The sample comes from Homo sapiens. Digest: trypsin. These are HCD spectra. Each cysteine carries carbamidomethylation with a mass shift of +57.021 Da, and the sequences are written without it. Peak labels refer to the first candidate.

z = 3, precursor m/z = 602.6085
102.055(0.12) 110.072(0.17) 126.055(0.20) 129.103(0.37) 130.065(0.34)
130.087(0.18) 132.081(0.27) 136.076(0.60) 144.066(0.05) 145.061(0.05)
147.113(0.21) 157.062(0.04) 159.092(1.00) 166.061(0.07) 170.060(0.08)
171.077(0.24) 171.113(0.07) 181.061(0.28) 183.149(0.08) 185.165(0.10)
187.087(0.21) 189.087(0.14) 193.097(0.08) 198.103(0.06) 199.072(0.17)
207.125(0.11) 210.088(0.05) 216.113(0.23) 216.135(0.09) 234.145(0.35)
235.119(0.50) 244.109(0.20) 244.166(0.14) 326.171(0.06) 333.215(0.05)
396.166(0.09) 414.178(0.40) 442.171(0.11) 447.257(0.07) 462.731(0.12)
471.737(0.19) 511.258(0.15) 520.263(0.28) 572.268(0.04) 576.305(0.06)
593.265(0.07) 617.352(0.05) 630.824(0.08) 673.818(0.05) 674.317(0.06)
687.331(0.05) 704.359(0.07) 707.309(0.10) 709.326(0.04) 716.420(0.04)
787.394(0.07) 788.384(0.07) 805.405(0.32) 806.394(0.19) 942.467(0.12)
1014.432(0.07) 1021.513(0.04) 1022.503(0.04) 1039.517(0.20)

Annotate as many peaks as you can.
| m/z | ion |
|---|---|
| 147.113 | y1 |
| 234.145 | y2 |
| 333.215 | y3 |
| 447.257 | y4 |
| 576.305 | y5 |
| 704.359 | y6 |
| 805.405 | y7 |
| 942.467 | y8 |
| 471.737 | y8++ |
| 1039.517 | y9 |
| 520.263 | y9++ |
| 673.818 | y12++ |
| 129.103 | y1-H2O |
| 130.087 | y1-NH3 |
| 216.135 | y2-H2O |
| 687.331 | y6-NH3 |
| 787.394 | y7-H2O |
| 788.384 | y7-NH3 |
| 462.731 | y8-H2O++ |
| 1021.513 | y9-H2O |
| 511.258 | y9-H2O++ |
| 199.072 | b2-H2O |
| 442.171 | b4-H2O |
| 102.055 | a1 |
| 189.087 | a2 |
| 145.061 | int. SG |
| 207.125 | int. PH-CO |
| 216.113 | int. GW-CO |
| 235.119 | int. PH |
| 244.109 | int. GW |
| 593.265 | int. PHTQE |
| 707.309 | int. PHTQEN |
| 110.072 | imm. H |
| 136.076 | imm. Y |
| 159.092 | imm. W |
| 674.317 | y12++ 13C |

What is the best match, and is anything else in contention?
{"ESGWSGYPHTQENVSK": 0.99}

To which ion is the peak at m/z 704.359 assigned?
m/z 704.359 is y6: the last 6 residues (QENVSK), charge 1+.

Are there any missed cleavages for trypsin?
None present.